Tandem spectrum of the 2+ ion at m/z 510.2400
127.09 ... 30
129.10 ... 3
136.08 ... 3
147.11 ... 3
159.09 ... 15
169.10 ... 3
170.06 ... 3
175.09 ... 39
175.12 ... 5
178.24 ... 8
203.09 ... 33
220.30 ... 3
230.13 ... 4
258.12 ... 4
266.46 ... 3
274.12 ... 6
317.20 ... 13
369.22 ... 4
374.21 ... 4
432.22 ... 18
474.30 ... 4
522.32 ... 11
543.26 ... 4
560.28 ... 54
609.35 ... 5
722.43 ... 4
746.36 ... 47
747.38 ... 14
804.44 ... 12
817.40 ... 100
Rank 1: AMAWQDAAR
Est. probability: 0.99
Modifications: none
Molecular formula: C43H66N14O13S
Theoretical neutral mass: 1018.4654 Da
Precursor mass error: -0.0 ppm
Share of listed intensity explained: 75%
Bond coverage: 6 of 8
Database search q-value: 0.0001
Precursor neutral mass: 1018.465 Da
Order not fixed by the main ion series: A1-M2
Assignments:
- y1, 175.12
- y3, 317.20
- y4, 432.22
- y5, 560.28
- y6, 746.36
- y7, 817.40
- b2, 203.09
- b3, 274.12
- y5-NH3, 543.26
- a2, 175.09
- int(AW-CO), 230.13
- int(AW), 258.12
- imm W, 159.09

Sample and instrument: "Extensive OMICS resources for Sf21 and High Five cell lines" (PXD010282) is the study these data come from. Species listed for the study: Spodoptera frugiperda and Trichoplusia ni. Digestion: trypsin. Peaks come from MaxQuant's processed lists, in which most multiply charged fragments are given as 1+.